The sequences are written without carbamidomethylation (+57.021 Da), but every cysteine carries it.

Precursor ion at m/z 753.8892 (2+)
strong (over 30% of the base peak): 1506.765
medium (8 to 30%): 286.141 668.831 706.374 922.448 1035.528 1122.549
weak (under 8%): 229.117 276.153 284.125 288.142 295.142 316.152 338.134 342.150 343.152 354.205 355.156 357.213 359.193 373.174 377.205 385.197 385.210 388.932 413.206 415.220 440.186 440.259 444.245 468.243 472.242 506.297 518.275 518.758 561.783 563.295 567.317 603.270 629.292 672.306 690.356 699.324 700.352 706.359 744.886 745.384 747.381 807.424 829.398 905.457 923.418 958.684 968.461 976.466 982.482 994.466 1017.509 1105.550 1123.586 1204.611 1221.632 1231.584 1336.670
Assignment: GIDVSLDTSNKTEK
Probability correct: 99%
Modified residues: none | Molecular formula: C62H107N17O26 | Calculated monoisotopic mass: 1505.7573 Da | Mass error: +4.3 ppm | Share of listed intensity explained: 76% | Bonds covered: 9 of 13 | Organism: Brucella abortus | Order not fixed by the main ion series: G1-I2, S9-K11, E13-K14
Peak identities: 1506.765 [parent], 1122.549 [y10], 922.448 [y8], 668.831 [y12++], 286.141 [b3], 1035.528 [y9], 706.374 [y6], 745.384 [parent-NH3++], 567.317 [b6-H2O], 385.210 [b4], 700.352 [b7], 472.242 [b5], 561.783 [y10++], 357.213 [a4], 316.152 [internal-SLD], 1204.611 [y11-NH3], 444.245 [a5], 359.193 [y3-H2O], 1221.632 [y11], 1336.670 [y12], 415.220 [internal-IDVS], 807.424 [y7], 744.886 [parent-H2O++], 229.117 [internal-ID], 518.275 [y9++], 1105.550 [y10-NH3], 276.153 [y2], 1017.509 [y9-H2O], 377.205 [y3]

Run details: Species sampled: Brucella abortus. The study characterises Mpc, a lipid transport complex with homology to the Mla and Pqi systems, in Brucella abortus, looking at its roles in envelope stress tolerance, macrophage survival and outer membrane vesicle lipid composition. This proteomics dataset is a Strep-tag pull-down of MpcA from a strain carrying chromosomal MpcA-StrepTag, used to identify its interaction partners. Experimental condition: material: cell lysate; extract: Strep-tag affinity pull-down of MpcA (MagStrep XT beads). The peptides result from digestion with trypsin. Data acquired on timsTOF Pro.